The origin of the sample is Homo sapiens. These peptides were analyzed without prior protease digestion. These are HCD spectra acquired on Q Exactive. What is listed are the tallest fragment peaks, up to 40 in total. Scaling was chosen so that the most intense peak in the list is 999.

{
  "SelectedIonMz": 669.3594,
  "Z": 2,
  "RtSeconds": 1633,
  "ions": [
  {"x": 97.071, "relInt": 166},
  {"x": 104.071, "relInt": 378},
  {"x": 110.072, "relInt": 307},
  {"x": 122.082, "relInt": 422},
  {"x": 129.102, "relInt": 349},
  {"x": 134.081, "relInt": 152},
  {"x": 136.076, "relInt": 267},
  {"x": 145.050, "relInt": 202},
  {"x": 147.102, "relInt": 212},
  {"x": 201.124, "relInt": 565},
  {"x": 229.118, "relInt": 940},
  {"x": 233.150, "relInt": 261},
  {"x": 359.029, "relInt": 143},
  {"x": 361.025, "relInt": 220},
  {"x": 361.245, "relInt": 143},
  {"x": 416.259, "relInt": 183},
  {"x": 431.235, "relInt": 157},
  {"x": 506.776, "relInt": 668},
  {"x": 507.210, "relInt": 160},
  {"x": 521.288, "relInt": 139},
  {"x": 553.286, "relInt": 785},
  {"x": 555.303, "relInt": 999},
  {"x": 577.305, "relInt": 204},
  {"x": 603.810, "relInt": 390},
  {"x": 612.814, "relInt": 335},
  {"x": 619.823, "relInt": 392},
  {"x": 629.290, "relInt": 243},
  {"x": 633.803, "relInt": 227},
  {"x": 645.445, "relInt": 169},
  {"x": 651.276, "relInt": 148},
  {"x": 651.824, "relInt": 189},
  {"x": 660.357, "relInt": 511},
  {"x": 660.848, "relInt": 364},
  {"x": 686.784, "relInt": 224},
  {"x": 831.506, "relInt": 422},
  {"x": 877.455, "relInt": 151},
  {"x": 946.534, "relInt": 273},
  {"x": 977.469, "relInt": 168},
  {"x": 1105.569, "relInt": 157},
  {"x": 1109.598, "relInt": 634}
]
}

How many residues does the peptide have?
11 residues long.

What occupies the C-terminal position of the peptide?
L/I, that is, leucine or isoleucine.

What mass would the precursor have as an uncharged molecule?
The neutral mass is 1336.704 Da, from (m/z − 1.00728) × 2.

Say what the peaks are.
* 136.076 = imm. Y
* 201.124 = a2
* 229.118 = b2
* 233.150 = y2
* 361.245 = y3
* 416.259 = y7²⁺
* 507.210 = b4
* 553.286 = b9²⁺
* 555.303 = y9²⁺
* 603.810 = b10²⁺
* 619.823 = y10²⁺
* 645.445 = y5
* 660.357 = precursor-H2O²⁺
* 660.848 = precursor-NH3²⁺
* 831.506 = y7
* 946.534 = y8
* 977.469 = b8
* 1105.569 = b9
* 1109.598 = y9

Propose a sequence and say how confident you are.
  VEYDGERKKTL [very high]

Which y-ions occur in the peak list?
y2, y3, y5, y7, y8, y9 and y10.